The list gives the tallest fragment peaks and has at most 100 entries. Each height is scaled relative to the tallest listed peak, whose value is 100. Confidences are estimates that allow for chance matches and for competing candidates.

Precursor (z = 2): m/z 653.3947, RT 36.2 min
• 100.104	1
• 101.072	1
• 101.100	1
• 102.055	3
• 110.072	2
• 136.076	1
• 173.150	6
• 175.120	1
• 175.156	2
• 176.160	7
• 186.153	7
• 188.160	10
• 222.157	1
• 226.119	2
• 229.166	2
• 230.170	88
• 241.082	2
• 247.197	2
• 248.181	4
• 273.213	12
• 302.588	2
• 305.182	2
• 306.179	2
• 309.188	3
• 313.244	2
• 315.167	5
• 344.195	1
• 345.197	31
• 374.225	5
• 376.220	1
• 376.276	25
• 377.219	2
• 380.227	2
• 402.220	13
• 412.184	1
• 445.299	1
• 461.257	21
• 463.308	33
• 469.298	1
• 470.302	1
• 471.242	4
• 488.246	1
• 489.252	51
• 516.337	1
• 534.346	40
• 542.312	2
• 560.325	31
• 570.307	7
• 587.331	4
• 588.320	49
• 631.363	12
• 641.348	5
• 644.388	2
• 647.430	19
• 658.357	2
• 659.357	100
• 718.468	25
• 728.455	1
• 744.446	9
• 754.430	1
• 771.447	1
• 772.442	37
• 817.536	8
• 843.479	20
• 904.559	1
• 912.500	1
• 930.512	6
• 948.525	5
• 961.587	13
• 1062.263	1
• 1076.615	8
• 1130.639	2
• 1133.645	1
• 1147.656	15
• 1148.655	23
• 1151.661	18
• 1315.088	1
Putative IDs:
#1 [+229.1629]-DGSVAIASK[+229.1629] 99%
Elemental formula: C51[13C]8H102N12[15N]2O18; Mass error: +3.3 ppm; Backbone bonds with an ion: 8 of 8; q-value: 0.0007; Source protein: Succinyl-CoA:3-ketoacid coenzyme A transferase 1, mitochondrial (Oxct1, Q9D0K2); Measured neutral mass: 1304.775 Da; Residues whose order the peaks leave open: none
Explained peaks: b5 = 659.357; whole tag = 230.170; b3 = 489.252; b4 = 588.320; y3 = 534.346; b6 = 772.442; y2 = 463.308; b1 = 345.197; a4 = 560.325; y1 = 376.276; y5 = 718.468; a3 = 461.257; b7 = 843.479; y4 = 647.430; y8 = 961.587; b2 = 402.220; a5 = 631.363; a6 = 744.446; y6 = 817.536; b4-H2O = 570.307; b8 = 930.512; int. GSVA = 315.167; b5-H2O = 641.348; a2 = 374.225; b3-H2O = 471.242; precursor-H2O^2 = 644.388; y3-H2O = 516.337; y2-H2O = 445.299; b8-H2O = 912.500; b6-H2O = 754.430

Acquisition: The sample was taken from Mus musculus. Conditions of this sample: material: skeletal muscle. Cleaved with trypsin. Mass spectrometer used: Q Exactive HF.